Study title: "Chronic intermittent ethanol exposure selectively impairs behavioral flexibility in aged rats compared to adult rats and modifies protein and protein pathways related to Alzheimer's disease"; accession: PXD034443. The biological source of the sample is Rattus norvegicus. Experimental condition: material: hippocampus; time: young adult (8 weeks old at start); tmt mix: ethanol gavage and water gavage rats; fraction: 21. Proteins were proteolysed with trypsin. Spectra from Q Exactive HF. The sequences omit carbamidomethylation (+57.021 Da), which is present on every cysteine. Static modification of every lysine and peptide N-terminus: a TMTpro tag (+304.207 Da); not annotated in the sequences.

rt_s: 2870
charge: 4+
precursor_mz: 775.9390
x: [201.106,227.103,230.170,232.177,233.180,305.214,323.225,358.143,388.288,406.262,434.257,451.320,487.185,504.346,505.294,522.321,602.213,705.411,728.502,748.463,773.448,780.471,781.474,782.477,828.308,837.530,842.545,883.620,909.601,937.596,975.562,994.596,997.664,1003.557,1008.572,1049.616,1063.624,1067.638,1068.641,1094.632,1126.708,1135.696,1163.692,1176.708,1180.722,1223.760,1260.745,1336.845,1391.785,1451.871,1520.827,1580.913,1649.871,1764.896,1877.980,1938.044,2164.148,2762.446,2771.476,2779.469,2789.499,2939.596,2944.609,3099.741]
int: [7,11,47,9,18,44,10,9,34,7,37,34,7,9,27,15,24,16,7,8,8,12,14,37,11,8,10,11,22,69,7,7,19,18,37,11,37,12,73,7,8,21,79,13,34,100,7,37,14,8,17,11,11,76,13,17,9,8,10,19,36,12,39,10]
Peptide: EAKPEPMEEDLPENKK [almost certain]
Elemental formula: C112[13C]28H230N24[15N]8O42S
Precursor mass error: +0.0 ppm
Bonds covered: 14 of 15
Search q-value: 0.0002
From protein: Stress-induced-phosphoprotein 1 (Stip1, O35814)
Organism: Rattus norvegicus
Observed mass: 3099.727 Da
Matched peaks: {"y1": 451.320, "y2": 883.620, "y3": 997.664, "y4": 1126.708, "y5": 1223.760, "y6": 1336.845, "y7": 1451.871, "y8": 1580.913, "y11": 1938.044, "y13": 2164.148, "b1": 434.257, "b2": 505.294, "b3": 937.596, "b5": 1163.692, "b6": 1260.745, "b7": 1391.785, "b8": 1520.827, "b9": 1649.871, "b10": 1764.896, "b11": 1877.980, "a1": 406.262, "a3": 909.601, "a5": 1135.696, "PE internal": 227.103, "EPM internal": 358.143, "EPME internal": 487.185, "AK internal": 504.346, "PMEED internal": 602.213, "PENK internal": 773.448, "tag ion": 305.214}